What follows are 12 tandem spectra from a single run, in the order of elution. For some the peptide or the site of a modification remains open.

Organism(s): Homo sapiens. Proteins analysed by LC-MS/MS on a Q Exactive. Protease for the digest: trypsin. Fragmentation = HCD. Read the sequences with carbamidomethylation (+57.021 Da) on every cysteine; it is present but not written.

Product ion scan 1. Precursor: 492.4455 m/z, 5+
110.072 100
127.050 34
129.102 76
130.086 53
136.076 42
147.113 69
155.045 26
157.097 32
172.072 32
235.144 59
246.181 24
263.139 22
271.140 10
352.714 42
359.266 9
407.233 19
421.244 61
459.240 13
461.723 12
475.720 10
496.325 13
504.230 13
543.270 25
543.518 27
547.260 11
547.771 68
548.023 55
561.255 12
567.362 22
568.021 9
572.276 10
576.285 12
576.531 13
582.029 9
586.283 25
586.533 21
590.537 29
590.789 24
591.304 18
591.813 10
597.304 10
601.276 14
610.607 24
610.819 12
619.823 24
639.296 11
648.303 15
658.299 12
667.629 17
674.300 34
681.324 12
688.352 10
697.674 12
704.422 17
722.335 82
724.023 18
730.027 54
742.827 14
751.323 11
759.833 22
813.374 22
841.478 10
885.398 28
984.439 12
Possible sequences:
1. VGNPLDRDTDHGPQN(+0.98)HHAHLVK (75%)
2. VGNPLDRDTDHGPQ(+0.98)NHHAHLVK (25%)
The peaks do not settle the modification site.
What each peak is for the first candidate:
mz,ion
147.113,y1+
246.181,y2+
359.266,y3+
496.325,y4+
567.362,y5+
704.422,y6+
352.714,y6++
841.478,y7+
421.244,y7++
619.823,y11++
688.352,y12++
459.240,y12+++
697.674,y18+++
730.027,y19+++
157.097,b2+
271.140,b3+
639.296,b12++
130.086,y1-NH3+
129.102,a2+
172.072,GN internal
110.072,immonium H

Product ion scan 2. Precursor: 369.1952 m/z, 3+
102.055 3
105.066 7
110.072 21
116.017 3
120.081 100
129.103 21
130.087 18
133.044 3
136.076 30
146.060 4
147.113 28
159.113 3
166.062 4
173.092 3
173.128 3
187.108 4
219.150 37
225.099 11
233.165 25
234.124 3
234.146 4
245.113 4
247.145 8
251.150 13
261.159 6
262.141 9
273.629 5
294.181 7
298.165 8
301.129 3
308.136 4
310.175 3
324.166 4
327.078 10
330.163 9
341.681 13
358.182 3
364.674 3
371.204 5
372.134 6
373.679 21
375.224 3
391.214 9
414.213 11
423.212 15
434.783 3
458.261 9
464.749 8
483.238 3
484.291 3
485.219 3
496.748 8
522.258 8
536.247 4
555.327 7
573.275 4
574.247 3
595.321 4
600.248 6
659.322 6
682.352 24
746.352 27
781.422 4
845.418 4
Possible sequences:
1. LFVSHM(+15.99)IDK (99%)
Mods: oxidation on M6
What each peak is:
mz,ion
147.113,y1+
262.141,y2+
375.224,y3+
522.258,y4+
659.322,y5+
330.163,y5++
746.352,y6+
373.679,y6++
845.418,y7+
423.212,y7++
496.748,y8++
261.159,b2+
129.103,y1-H2O+
130.087,y1-NH3+
245.113,y2-NH3+
458.261,y4-CH4SO+
595.321,y5-CH4SO+
298.165,y5-CH4SO++
682.352,y6-CH4SO+
341.681,y6-CH4SO++
364.674,y6-H2O++
781.422,y7-CH4SO+
391.214,y7-CH4SO++
414.213,y7-H2O++
464.749,y8-CH4SO++
233.165,a2+
159.113,VS-CO internal
187.108,VS internal
219.150,FV-CO internal
225.099,SH internal
247.145,FV internal
324.166,VSH internal
372.134,SHM(+15.99) internal
485.219,SHM(+15.99)I internal
110.072,immonium H
120.081,immonium F

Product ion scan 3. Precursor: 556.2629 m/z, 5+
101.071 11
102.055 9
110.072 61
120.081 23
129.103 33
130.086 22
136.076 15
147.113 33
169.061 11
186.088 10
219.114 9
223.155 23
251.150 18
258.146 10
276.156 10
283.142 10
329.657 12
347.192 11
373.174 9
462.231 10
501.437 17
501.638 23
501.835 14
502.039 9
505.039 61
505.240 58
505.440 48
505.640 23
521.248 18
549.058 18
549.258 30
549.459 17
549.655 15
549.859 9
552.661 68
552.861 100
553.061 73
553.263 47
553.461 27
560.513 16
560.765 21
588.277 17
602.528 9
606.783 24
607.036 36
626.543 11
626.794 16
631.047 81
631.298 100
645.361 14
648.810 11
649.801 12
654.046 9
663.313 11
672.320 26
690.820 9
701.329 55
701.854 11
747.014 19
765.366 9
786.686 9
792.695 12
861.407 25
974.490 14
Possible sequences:
1. QGAPGQHSGFEYSRSGNPTRNCLEK (90%)
Mods: only the fixed ones
What each peak is:
mz,ion
147.113,y1+
276.156,y2+
663.313,y5+
672.320,y17+++
701.329,y18+++
747.014,y19+++
505.039,y22^5
186.088,b2+
129.103,y1-H2O+
130.086,y1-NH3+
258.146,y2-H2O+
169.061,b2-NH3+
521.248,b6-H2O+
329.657,b7-H2O++
373.174,b8-H2O++
101.071,a1+
552.661,precursor-H2O^5
552.861,precursor-NH3^5
283.142,PGQ internal
102.055,immonium E
110.072,immonium H
120.081,immonium F
136.076,immonium Y
505.240,y22^5 isotope
505.440,y22^5 2nd isotope
505.640,y22^5 3rd isotope
553.061,precursor-NH3^5 isotope
553.263,precursor-NH3^5 2nd isotope
553.461,precursor-NH3^5 3rd isotope

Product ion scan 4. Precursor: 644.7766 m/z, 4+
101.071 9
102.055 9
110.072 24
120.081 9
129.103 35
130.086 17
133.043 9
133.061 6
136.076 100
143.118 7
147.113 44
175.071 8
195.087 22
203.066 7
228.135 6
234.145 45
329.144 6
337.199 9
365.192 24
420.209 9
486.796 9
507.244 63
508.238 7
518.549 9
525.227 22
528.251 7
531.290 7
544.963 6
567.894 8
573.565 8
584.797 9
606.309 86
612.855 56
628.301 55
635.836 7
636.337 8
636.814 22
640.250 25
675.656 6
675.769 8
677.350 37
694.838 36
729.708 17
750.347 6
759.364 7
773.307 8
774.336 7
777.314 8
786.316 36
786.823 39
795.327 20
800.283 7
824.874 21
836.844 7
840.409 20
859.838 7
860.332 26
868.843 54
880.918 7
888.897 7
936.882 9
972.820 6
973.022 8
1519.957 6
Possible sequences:
1. HGGICDCQTSRDTTM(+15.99)YAVSADSK (99%)
Mods: oxidation on M15
What each peak is:
mz,ion
147.113,y1+
234.145,y2+
420.209,y4+
507.244,y5+
606.309,y6+
677.350,y7+
840.409,y8+
824.874,y15++
888.897,y16++
195.087,b2+
365.192,b4+
525.227,b5+
640.250,b6+
800.283,b7+
795.327,b14++
868.843,b15++
129.103,y1-H2O+
130.086,y1-NH3+
786.316,b14-H2O++
786.823,b14-NH3++
859.838,b15-H2O++
860.332,b15-NH3++
337.199,a4+
175.071,DS-CO internal
203.066,DS internal
228.135,GGI internal
101.071,immonium Q
110.072,immonium H
133.043,immonium C(cam)
136.076,immonium Y

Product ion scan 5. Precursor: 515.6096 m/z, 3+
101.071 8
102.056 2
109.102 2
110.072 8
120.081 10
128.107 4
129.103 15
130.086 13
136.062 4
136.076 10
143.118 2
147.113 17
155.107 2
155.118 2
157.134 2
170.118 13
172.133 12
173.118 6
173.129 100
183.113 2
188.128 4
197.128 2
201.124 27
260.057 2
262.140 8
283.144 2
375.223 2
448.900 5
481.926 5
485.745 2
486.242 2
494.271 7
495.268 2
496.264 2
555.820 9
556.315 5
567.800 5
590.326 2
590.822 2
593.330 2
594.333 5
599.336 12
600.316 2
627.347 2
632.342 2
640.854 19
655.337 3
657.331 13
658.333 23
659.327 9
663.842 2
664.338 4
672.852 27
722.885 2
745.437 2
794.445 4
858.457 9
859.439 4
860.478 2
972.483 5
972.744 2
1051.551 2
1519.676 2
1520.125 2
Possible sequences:
1. TVM(+15.99)SHLDRTILDK (99%)
Mods: oxidation on M3
What each peak is:
mz,ion
147.113,y1+
262.140,y2+
375.223,y3+
860.478,y7+
555.820,y9++
599.336,y10++
672.852,y11++
448.900,y11+++
481.926,y12+++
201.124,b2+
129.103,y1-H2O+
130.086,y1-NH3+
590.326,y10-H2O++
590.822,y10-NH3++
640.854,y11-CH4SO++
663.842,y11-H2O++
664.338,y11-NH3++
183.113,b2-H2O+
173.129,a2+
110.072,immonium H

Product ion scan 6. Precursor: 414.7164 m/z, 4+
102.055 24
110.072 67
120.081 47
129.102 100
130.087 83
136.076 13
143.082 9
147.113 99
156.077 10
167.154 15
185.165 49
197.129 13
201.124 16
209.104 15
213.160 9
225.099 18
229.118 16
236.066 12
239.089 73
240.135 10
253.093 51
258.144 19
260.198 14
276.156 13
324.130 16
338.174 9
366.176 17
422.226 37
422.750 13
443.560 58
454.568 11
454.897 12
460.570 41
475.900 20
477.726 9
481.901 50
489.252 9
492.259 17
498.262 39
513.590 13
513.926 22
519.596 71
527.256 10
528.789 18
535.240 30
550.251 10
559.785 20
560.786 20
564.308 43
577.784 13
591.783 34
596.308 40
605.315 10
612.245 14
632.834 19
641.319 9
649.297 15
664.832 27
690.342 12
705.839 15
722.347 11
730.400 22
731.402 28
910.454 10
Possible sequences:
1. VLDHAM(+15.99)EAERLVEK (99%)
Mods: oxidation on M6
What each peak is:
mz,ion
147.113,y1+
276.156,y2+
422.750,y7++
560.786,y9++
596.308,y10++
664.832,y11++
443.560,y11+++
722.347,y12++
481.901,y12+++
519.596,y13+++
213.160,b2+
641.319,b11++
129.102,y1-H2O+
130.087,y1-NH3+
258.144,y2-H2O+
528.789,y9-CH4SO++
564.308,y10-CH4SO++
632.834,y11-CH4SO++
185.165,a2+
324.130,DHA internal
366.176,LDH internal
102.055,immonium E
110.072,immonium H

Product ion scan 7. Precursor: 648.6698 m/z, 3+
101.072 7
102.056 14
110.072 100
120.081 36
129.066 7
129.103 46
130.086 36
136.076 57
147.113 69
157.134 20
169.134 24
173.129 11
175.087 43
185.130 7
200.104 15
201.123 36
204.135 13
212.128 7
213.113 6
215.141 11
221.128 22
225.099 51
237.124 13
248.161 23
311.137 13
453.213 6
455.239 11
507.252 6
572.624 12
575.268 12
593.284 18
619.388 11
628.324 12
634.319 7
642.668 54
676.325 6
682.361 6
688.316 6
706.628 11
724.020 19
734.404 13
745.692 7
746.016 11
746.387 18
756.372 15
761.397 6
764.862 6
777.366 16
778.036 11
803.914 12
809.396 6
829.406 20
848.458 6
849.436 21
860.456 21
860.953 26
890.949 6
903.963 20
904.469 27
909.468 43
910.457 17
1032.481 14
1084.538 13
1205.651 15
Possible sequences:
1. HSLDASQGTATGPRGIFTK (90%)
Mods: none
What each peak is:
mz,ion
147.113,y1+
248.161,y2+
1205.651,y12+
803.914,y16++
860.456,y17++
903.963,y18++
225.099,b2+
453.213,b4+
129.103,y1-H2O+
130.086,y1-NH3+
642.668,precursor-H2O+++
101.072,immonium Q
110.072,immonium H
120.081,immonium F
860.953,y17++ isotope
904.469,y18++ isotope

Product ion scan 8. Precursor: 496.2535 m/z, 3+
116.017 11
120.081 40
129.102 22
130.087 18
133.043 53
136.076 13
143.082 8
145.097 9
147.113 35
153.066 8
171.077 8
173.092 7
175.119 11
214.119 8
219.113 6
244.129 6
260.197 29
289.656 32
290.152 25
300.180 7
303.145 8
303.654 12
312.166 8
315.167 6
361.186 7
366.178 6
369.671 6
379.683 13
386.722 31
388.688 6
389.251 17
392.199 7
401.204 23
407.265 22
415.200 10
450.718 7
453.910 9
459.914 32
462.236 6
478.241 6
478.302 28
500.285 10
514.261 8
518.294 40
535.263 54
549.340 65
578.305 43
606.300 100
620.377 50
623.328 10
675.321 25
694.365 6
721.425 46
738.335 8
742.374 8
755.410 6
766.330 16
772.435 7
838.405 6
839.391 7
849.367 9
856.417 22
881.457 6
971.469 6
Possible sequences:
1. YRSAGACTAAAFLK (99%)
Mods: only the fixed ones
What each peak is:
mz,ion
147.113,y1+
260.197,y2+
407.265,y3+
478.302,y4+
549.340,y5+
620.377,y6+
721.425,y7+
881.457,y8+
478.241,b4+
535.263,b5+
606.300,b6+
303.654,b6++
766.330,b7+
129.102,y1-H2O+
130.087,y1-NH3+
303.145,b2-NH3+
849.367,b8-H2O+
578.305,a6+
738.335,a7+
143.082,AA internal
145.097,TA-CO internal
173.092,TA internal
214.119,AAA internal
219.113,AF internal
244.129,TAA internal
290.152,AAF internal
315.167,TAAA internal
361.186,AAAF internal
120.081,immonium F
133.043,immonium C(cam)
136.076,immonium Y

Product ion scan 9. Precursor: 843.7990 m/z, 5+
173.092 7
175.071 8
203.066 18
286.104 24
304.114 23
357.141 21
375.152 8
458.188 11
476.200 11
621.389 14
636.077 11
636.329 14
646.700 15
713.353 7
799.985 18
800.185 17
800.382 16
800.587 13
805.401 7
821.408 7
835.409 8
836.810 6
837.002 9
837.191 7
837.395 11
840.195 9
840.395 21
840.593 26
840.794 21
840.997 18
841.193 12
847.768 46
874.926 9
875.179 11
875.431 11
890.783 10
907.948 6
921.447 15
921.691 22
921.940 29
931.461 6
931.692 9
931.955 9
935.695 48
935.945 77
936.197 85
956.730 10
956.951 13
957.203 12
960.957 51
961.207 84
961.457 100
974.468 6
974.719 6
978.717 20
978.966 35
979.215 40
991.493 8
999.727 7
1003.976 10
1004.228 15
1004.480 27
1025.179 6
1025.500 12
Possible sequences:
1. SDTATGGESAGHATSSQEPSGCSDQRPAEDLNIRVERLTK (90%)
Mods: only the fixed ones
What each peak is:
mz,ion
621.389,y10++
646.700,y16+++
847.768,y22+++
890.783,y23+++
991.493,y26+++
1025.179,y27+++
203.066,b2+
304.114,b3+
375.152,b4+
476.200,b5+
286.104,b3-H2O+
357.141,b4-H2O+
458.188,b5-H2O+
175.071,a2+
840.195,precursor-H2O^5
840.395,precursor-NH3^5
840.593,precursor-NH3^5 isotope
840.794,precursor-NH3^5 2nd isotope
840.997,precursor-NH3^5 3rd isotope

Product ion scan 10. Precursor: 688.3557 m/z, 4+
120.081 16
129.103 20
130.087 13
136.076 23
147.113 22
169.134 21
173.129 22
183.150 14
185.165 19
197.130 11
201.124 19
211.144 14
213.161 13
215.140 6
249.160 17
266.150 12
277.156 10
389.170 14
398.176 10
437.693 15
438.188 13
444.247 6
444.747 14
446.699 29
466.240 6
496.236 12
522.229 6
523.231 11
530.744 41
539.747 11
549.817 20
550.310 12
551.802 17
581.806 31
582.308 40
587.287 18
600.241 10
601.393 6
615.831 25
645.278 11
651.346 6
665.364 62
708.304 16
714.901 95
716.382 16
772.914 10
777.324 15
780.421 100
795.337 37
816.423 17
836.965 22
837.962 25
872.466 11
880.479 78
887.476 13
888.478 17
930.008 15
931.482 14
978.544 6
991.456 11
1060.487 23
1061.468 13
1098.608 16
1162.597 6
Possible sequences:
1. N(+0.98)GNHVANSPVSIMVVQSEIGDARRAK (90%)
2. NGN(+0.98)HVANSPVSIMVVQSEIGDARRAK (5%)
The peaks do not settle the modification site.
Mods: deamidation on N1
What each peak is for the first candidate:
mz,ion
147.113,y1+
601.393,y5+
551.802,y10++
615.831,y11++
665.364,y12++
714.901,y13++
780.421,y14++
836.965,y15++
880.479,y16++
930.008,y17++
978.544,y18++
523.231,b5+
708.304,b7+
795.337,b8+
398.176,b8++
446.699,b9++
991.456,b10+
496.236,b10++
539.747,b11++
129.103,y1-H2O+
130.087,y1-NH3+
201.124,y2-NH3+
777.324,b8-H2O+
389.170,b8-H2O++
437.693,b9-H2O++
438.188,b9-NH3++
1060.487,b11-H2O+
1061.468,b11-NH3+
530.744,b11-H2O++
587.287,b12-H2O++
169.134,PV-CO internal
197.130,PV internal

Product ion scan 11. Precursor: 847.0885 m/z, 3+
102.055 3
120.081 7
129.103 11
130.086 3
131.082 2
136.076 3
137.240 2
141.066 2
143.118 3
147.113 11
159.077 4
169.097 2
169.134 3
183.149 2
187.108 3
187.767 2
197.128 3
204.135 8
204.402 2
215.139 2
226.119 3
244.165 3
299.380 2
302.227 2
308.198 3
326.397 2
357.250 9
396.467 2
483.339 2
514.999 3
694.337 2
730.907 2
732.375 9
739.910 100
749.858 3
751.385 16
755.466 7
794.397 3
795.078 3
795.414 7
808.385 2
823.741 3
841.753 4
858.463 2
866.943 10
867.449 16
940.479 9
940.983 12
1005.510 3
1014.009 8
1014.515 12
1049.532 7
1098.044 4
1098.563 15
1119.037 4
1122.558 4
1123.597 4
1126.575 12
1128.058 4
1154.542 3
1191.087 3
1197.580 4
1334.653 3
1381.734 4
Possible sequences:
1. ASEGPAFFPGRCAEIFARGQSVGK (90%)
Mods: only the fixed ones
What each peak is:
mz,ion
147.113,y1+
204.135,y2+
866.943,y16++
940.479,y17++
1014.009,y18++
1049.532,y19++
1098.044,y20++
1126.575,y21++
751.385,y21+++
1191.087,y22++
794.397,y22+++
159.077,b2+
1119.037,b21++
129.103,y1-H2O+
130.086,y1-NH3+
187.108,y2-NH3+
1005.510,y18-NH3++
141.066,b2-H2O+
131.082,a2+
226.119,GPA internal
102.055,immonium E
120.081,immonium F
867.449,y16++ isotope
940.983,y17++ isotope
1014.515,y18++ isotope

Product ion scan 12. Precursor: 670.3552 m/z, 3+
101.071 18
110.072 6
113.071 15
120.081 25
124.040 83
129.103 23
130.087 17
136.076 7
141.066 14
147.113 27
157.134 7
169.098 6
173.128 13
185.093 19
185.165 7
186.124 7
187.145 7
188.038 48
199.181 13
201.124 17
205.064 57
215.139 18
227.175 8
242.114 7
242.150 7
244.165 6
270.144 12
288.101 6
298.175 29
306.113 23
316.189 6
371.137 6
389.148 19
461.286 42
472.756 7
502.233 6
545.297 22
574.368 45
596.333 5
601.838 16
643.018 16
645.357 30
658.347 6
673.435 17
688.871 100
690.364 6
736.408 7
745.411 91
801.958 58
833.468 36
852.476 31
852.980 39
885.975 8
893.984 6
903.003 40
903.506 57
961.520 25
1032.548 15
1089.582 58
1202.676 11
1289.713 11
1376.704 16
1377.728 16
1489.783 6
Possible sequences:
1. GM(+15.99)TTLLSSLGAQCVIASRK (99%)
Mods: oxidation on M2
What each peak is:
mz,ion
147.113,y1+
461.286,y4+
574.368,y5+
673.435,y6+
833.468,y7+
961.520,y8+
1032.548,y9+
1089.582,y10+
545.297,y10++
1202.676,y11+
601.838,y11++
1289.713,y12+
645.357,y12++
688.871,y13++
745.411,y14++
801.958,y15++
852.476,y16++
903.003,y17++
205.064,b2+
306.113,b3+
129.103,y1-H2O+
130.087,y1-NH3+
472.756,y8-NH3++
736.408,y14-H2O++
893.984,y17-H2O++
141.066,b2-CH4SO+
242.114,b3-CH4SO+
288.101,b3-H2O+
389.148,b4-H2O+
502.233,b5-H2O+
173.128,LS-CO internal
187.145,TL-CO internal
199.181,LL-CO internal
201.124,LS internal
215.139,TL internal
227.175,LL internal
242.150,LGA internal
298.175,TTL-H2O internal
316.189,TTL internal
101.071,immonium Q
852.980,y16++ isotope
903.506,y17++ isotope